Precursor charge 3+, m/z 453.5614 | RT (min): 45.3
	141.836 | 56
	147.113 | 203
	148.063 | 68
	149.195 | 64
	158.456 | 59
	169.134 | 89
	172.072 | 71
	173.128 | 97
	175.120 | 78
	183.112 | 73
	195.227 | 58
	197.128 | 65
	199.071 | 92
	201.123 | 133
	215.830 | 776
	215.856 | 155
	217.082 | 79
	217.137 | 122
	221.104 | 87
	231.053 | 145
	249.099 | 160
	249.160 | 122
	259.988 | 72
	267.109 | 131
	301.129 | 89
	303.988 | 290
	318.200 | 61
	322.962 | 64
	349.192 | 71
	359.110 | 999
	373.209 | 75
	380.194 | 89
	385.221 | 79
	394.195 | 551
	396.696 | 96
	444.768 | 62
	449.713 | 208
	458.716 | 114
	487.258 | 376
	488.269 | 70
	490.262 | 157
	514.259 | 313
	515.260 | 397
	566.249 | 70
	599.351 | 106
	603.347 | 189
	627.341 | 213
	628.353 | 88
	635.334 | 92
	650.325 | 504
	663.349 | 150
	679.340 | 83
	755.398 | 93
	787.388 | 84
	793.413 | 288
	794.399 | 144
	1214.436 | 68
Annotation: 175.120 is y1 +R, 487.258 is y5, 650.325 is y6 +Y, 787.388 is y7 +H, 394.195 is y7++, 458.716 is y8++ +E, 515.260 is y9++ +L, 217.082 is b2 +ES, 449.713 is y8-H2O++, 199.071 is b2-H2O, 380.194 is int(LEH)
What it could be:
1. ESLLEHYGGTPR | firm, 99%
Monoisotopic mass: 1357.6626 Da; Organism: Bos taurus; Residues whose order the peaks leave open: E1-S2, G8-P11

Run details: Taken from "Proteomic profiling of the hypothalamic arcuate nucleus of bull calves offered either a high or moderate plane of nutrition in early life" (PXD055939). Material from Bos taurus was analysed. Sample details: material: hypothalamic arcuate nucleus. Enzyme: trypsin. These are HCD spectra acquired on Q Exactive HF.